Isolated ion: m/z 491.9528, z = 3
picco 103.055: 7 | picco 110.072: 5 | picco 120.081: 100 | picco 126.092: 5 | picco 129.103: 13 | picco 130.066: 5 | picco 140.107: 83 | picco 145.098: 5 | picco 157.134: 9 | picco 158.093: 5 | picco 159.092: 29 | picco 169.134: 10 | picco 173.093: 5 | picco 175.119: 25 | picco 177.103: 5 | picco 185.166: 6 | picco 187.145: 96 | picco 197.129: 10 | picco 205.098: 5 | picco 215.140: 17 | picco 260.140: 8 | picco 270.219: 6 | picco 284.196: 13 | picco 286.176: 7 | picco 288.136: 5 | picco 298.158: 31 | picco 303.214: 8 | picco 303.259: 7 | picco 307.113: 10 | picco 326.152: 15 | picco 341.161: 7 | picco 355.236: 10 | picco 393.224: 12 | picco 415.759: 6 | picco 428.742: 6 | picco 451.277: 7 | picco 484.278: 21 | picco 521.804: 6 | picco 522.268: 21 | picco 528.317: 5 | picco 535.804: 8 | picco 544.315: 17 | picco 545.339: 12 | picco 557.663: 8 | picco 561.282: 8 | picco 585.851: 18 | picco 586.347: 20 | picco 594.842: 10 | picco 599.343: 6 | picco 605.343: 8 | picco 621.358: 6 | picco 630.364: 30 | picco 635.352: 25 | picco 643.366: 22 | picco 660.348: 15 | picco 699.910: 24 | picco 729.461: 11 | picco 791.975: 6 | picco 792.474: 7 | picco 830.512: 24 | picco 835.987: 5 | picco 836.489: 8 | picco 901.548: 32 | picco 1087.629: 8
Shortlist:
1) TLATWATK[Propionyl]ELRK 0.90
Modifications: propionylation on K8
Calculated mass: 1472.8351 Da
Precursor mass error: +1.0 ppm
Share of listed intensity explained: 36%
From protein: Importin subunit beta-1 (KPNB1, Q14974)
Protein's organism: Homo sapiens
Neutral mass: 1472.837 Da
Marked peaks: 129.103 is y1-H2O, 159.092 is imm(W), 187.145 is a2, 197.129 is b2-H2O, 215.140 is b2, 286.176 is b3, 303.214 is y2, 415.759 is y6 2+, 451.277 is y7 2+, 528.317 is y4-NH3, 535.804 is y8-NH3 2+, 544.315 is y8 2+, 545.339 is y4, 594.842 is y9 2+, 621.358 is y10-H2O 2+, 630.364 is y10 2+, 729.461 is y5, 830.512 is y6, 901.548 is y7, 1087.629 is y8

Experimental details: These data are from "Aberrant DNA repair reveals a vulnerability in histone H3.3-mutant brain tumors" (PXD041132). The sample was sourced from Homo sapiens. Recorded for this sample: strain: U2OS; material: cells (histone gel bands from total extract). The proteins underwent trypsin digestion. Setup: Q Exactive HF, HCD.